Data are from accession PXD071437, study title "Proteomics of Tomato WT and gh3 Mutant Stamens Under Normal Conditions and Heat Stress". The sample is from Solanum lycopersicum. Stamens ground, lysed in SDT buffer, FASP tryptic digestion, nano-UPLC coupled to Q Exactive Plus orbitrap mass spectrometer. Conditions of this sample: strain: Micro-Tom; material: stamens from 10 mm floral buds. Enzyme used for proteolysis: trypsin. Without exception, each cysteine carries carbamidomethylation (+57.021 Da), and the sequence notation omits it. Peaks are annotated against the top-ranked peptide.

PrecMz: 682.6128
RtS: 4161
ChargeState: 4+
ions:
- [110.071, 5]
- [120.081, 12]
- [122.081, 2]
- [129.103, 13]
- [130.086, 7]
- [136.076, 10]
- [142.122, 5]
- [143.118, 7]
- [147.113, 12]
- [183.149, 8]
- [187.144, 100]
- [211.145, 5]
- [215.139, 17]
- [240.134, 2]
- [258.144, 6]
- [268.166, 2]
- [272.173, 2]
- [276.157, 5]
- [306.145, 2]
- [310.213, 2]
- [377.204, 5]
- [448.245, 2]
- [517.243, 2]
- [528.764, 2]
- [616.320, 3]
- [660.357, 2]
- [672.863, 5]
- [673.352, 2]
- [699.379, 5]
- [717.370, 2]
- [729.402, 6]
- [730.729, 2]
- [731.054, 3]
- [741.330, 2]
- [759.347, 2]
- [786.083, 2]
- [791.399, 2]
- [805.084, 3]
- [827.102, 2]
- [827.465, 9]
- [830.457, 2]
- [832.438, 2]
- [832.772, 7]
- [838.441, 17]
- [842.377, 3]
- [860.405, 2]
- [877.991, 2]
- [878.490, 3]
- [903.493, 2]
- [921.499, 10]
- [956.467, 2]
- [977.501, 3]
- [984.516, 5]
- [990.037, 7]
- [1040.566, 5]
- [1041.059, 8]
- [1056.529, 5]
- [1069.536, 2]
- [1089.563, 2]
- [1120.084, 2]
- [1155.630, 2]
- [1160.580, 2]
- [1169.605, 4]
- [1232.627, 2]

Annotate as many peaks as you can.
a2 (187.14), y24^3 (838.44), b2 (215.14), y1-H2O (129.10), y1 (147.11), immonium F (120.08), y18^2 (921.50), y16^2 (827.47), y20^2 13C (1041.06), y19^2 (990.04), y1-NH3 (130.09), y2-H2O (258.14), y14^2 (729.40), y2 (276.16), y20^2 (1040.57), y3 (377.20), immonium H (110.07), y13^2 (672.86), b10-H2O (1056.53), y22-NH3^2 (1169.61), y17^2 13C (878.49), y12^2 (616.32), y17^2 (877.99), int. PVL (310.21), y11 (1160.58), y10 (1089.56), b10-H2O^2 (528.76), y6-NH3 (673.35), y4 (448.25), int. TGF (306.15), y19^3 (660.36)

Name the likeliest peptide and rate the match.
TITGFQTHSTPVLLAAGDRAELATEK
Confidence in the match: 99%

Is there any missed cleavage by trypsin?
Yes: after R19 (1 in all).

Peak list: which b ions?
b2.

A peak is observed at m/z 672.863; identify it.
The peak at m/z 672.863 is assigned to y13^2, which represents the last 13 residues (LAAGDRAELATEK), charge 2+.

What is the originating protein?
26S proteasome non-ATPase regulatory subunit 2 homolog (A0A3Q7I8V2), residues 908 to 933.